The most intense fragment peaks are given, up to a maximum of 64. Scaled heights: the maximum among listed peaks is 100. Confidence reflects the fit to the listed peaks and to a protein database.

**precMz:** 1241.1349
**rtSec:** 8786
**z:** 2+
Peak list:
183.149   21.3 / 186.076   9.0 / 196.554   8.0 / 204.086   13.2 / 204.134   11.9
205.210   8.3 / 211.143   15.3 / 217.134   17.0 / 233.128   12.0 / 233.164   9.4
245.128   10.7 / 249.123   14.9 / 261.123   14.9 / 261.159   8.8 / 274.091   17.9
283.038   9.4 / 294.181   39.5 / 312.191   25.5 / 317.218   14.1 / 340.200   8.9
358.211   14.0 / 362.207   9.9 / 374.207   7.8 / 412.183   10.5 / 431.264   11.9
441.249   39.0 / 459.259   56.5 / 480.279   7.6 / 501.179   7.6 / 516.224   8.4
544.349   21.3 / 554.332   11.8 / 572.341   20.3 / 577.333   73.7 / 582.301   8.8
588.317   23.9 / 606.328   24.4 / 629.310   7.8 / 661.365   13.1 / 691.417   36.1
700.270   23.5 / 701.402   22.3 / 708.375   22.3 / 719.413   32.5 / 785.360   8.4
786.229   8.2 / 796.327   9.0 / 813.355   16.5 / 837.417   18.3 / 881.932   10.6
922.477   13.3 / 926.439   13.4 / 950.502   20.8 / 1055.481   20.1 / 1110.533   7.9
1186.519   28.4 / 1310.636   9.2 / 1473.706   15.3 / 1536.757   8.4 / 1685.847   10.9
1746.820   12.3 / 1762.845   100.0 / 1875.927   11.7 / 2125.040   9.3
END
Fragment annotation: 204.134 (y2 +GK), 317.218 (y3 +I), 480.279 (y4 +Y), 577.333 (y5 +P), 708.375 (y6 +M), 837.417 (y7 +E), 950.502 (y8 +L), 1536.757 (y13), 1762.845 (y15 +PE), 881.932 (y15^2), 1875.927 (y16 +I), 245.128 (b2 +FP), 358.211 (b3 +L), 459.259 (b4 +T), 606.328 (b5 +F), 719.413 (b6 +I), 340.200 (b3-18), 441.249 (b4-18), 588.317 (b5-18), 701.402 (b6-18), 217.134 (a2), 431.264 (a4), 691.417 (a6), 183.149 (int. PL-28), 211.143 (int. PL), 233.128 (int. PY-28), 233.164 (int. FI-28), 249.123 (int. TF), 261.123 (int. PY), 261.159 (int. FI), 294.181 (int. PLT-18), 312.191 (int. PLT), 362.207 (int. LTF), 374.207 (int. PYI), 412.183 (int. PEAN), 516.224 (int. NC(cam)QI), 572.341 (int. PLTFI), 700.270 (int. PEANC(cam)Q)
Call: FPLTFIPEANC(cam)QILEMPYIGK 0.99
Modified residues: carbamidomethylation on C11
Chemical formula: C116H177N25O31S2
Error: +2.8 ppm
Matched intensity: 72%
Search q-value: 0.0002
From protein: Serpin B6 (LOC115569725, A0A671Z396)
Position in protein: 249-269
Stretches of unproven order: F1-P2, P7-E8, A9-I13, G20-K21

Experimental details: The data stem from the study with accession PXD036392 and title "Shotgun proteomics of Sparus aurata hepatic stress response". This one is from Sparus aurata. Recorded for this sample: material: liver; trial: net handling; time: 45 days. Enzyme used for proteolysis: trypsin. Instrument = Q Exactive.